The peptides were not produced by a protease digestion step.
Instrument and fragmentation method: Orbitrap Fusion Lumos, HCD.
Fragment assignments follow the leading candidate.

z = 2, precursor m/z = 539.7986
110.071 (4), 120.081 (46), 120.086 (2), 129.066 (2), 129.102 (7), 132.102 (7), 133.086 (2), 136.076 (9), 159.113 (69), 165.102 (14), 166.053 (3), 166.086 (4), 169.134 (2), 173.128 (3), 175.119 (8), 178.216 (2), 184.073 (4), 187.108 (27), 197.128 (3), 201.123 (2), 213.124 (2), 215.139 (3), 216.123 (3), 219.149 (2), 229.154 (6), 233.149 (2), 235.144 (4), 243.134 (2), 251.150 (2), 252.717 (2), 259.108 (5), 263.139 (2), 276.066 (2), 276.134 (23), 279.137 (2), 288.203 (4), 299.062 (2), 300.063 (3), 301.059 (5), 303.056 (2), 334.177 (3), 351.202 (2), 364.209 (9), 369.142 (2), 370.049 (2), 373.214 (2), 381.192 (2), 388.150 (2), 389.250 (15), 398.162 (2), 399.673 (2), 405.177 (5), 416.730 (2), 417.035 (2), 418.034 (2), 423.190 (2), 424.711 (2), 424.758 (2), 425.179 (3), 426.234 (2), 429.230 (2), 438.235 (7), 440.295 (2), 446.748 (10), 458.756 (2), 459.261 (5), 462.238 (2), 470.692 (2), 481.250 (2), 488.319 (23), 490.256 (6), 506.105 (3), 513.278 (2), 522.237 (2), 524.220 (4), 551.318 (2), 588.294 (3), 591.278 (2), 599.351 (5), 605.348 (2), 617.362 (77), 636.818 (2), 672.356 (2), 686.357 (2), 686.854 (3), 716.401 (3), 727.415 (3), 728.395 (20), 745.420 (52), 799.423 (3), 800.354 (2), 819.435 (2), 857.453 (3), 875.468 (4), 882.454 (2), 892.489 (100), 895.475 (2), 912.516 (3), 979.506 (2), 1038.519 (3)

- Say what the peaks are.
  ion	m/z
immonium F	120.081
a2	159.113
VT-CO internal	173.128
y1	175.119
b2	187.108
TL-H2O internal	197.128
VT internal	201.123
TL internal	215.139
FQ internal	276.134
y2	288.203
b3	334.177
y6-H2O++	364.209
y6++	373.214
y3	389.250
FQE internal	405.177
y7-NH3++	438.235
y7++	446.748
b4	462.238
y4	488.319
b5	591.278
y5-H2O	599.351
y5	617.362
y6-H2O	727.415
y6-NH3	728.395
y6	745.420
y7-NH3	875.468
y7	892.489

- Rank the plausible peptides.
  SVFQEVTLR - 99%

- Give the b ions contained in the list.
  b2, b3, b4 and b5.

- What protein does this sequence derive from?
  Alpha/beta-tubulin-N-acetyltransferase 9 (NAT9, Q9BTE0), residues 168 to 176.

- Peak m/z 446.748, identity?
  That peak, m/z 446.748, is y7++: the last 7 residues (FQEVTLR), charge 2+.